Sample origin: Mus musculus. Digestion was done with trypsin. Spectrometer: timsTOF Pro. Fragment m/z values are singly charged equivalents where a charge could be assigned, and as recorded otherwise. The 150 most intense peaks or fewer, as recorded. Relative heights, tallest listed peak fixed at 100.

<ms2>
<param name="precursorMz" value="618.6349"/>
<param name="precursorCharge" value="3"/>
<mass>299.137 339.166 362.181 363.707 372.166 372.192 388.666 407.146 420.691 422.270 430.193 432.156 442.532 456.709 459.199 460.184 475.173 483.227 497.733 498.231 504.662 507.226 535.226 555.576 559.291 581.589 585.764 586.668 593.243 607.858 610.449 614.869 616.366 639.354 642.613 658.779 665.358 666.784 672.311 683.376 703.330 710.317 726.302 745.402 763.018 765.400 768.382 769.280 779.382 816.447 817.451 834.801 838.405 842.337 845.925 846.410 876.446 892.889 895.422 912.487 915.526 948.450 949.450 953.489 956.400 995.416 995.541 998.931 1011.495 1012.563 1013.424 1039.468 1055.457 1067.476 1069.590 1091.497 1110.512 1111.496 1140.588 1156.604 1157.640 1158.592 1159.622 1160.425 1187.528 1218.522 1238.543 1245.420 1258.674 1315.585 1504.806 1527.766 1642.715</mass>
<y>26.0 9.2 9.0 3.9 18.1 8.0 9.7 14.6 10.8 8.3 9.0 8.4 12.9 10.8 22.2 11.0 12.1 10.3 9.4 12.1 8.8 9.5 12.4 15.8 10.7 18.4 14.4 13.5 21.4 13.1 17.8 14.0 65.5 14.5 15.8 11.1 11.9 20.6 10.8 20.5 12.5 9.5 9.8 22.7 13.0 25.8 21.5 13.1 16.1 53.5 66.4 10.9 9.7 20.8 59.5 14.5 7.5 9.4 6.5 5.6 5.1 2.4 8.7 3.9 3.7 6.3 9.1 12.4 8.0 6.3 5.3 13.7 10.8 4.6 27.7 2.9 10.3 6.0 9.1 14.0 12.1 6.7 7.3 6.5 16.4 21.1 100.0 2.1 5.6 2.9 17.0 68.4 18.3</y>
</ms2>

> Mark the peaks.
y5	616.366
y6	745.402
y7	816.447
y8	915.526
y9	1012.563
y10	1069.590
y11	1156.604
y14	1527.766
y15(2+)	845.925
b7	842.337
b11	1238.543
y9-NH3	995.541
b10-H2O	1091.497
a2	299.137
int. SFH	372.166
int. SFHS	459.199
int. YSFH	535.226

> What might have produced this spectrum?
YYSFHSGPVAEQEIVK (prob. 90%)